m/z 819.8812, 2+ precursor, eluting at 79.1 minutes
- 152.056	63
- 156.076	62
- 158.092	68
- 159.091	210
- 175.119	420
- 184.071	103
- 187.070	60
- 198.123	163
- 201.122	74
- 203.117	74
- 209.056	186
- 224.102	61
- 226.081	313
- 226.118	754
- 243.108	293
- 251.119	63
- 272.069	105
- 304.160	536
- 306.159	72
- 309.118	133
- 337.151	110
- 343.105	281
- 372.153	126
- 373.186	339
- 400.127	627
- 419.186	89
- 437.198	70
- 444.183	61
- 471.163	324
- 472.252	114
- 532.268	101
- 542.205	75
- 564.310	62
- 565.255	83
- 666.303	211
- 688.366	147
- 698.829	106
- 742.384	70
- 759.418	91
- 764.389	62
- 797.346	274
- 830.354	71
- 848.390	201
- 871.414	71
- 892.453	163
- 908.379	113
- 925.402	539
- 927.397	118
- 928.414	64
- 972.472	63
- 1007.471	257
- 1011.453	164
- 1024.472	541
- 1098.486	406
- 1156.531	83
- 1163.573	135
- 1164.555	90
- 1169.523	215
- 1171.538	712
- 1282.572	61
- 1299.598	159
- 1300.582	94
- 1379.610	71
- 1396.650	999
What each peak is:
mz,ion
175.119,y1+ +R
306.159,y2+ +M
437.198,y3+ +M
565.255,y4+ +Q
666.303,y5+ +T
797.346,y6+ +M
925.402,y7+ +Q
1024.472,y8+ +V
1171.538,y9+ +F
1299.598,y10+ +Q
1396.650,y11+ +P
698.829,y11++
243.108,b2+ +NQ
158.092,y1-NH3+
419.186,y3-H2O+
908.379,y7-NH3+
1282.572,y10-NH3+
226.081,b2-NH3+
198.123,internal QP-CO
226.118,internal QP
373.186,internal PQF
472.252,internal PQFV
Leading candidate: NQPQFVQMTQMMR (prob. 99%)
Monoisotopic mass: 1637.7476 Da | Residues the ladder does not order: N1-Q2

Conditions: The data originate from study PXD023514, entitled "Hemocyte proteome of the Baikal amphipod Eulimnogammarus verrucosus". The sample: organism: Eulimnogammarus verrucosus; material: hemocytes. Digestion was done with trypsin. Instrument used: Q Exactive.